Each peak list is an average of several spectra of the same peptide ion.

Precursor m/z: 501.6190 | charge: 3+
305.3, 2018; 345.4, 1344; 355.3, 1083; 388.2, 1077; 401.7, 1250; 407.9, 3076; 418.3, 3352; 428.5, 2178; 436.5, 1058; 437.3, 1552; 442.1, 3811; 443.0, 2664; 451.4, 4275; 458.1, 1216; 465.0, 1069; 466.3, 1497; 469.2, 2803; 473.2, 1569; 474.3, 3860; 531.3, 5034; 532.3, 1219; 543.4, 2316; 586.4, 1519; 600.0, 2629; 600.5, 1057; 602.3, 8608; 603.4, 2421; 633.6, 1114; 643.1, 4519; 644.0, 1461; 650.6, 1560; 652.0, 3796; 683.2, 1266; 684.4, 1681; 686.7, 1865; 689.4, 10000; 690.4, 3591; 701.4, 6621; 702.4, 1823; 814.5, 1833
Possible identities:
1. LSLSDANLSALLTGK (very strong, 99%)
Elemental formula: C65H115N17O23
Calculated mass: 1501.8352 Da
Intensity explained: 60%
From protein: Lipophilic envelope-spanning tunnel protein B (letB, P76272)
Protein positions: 348-362
Residues the ladder does not order: L1-S2, L3-N7, G14-K15
Fragment matches: y3 = 305.3 | y7(2+) = 345.4 | y8(2+) = 401.7 | b8(2+) = 407.9 | y4 = 418.3 | b9(2+) = 451.4 | y5 = 531.3 | y5 iso1 = 532.3 | b12(2+) = 600.0 | y6 = 602.3 | y6 iso1 = 603.4 | b13(2+) = 650.6 | y13(2+) = 652.0 | y7 = 689.4 | y7 iso1 = 690.4 | b7 = 701.4 | b7 iso1 = 702.4 | b8 = 814.5

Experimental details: Species of origin: Escherichia coli. Tandem mass spectra were obtained by CID. Fragment masses are of low resolution, good to about 0.5 m/z.